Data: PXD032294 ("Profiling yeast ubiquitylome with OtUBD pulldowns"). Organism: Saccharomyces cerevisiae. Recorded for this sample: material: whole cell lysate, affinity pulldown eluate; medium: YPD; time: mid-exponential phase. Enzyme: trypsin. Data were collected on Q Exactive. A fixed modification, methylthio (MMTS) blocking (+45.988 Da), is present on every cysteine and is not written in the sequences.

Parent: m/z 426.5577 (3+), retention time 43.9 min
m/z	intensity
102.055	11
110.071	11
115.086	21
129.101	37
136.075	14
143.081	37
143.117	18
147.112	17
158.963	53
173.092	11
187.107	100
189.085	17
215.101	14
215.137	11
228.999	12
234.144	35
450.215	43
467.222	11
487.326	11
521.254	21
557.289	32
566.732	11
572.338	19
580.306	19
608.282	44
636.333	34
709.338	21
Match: AKDIEISASESK, 0.99
Molecular formula: C53H92N14O22
Monoisotopic mass: 1276.6511 Da
Error: +0.2 ppm
Matched intensity: 37%
Measured neutral mass: 1276.651 Da
Order taken from the database: A1-E5, S9-E10
Annotated peaks: 102.055 = Imm-E, 129.101 = y1-H2O, 147.112 = y1, 173.092 = y3-H2O++, 234.144 = y2, 450.215 = y4, 521.254 = y5, 557.289 = b5, 608.282 = y6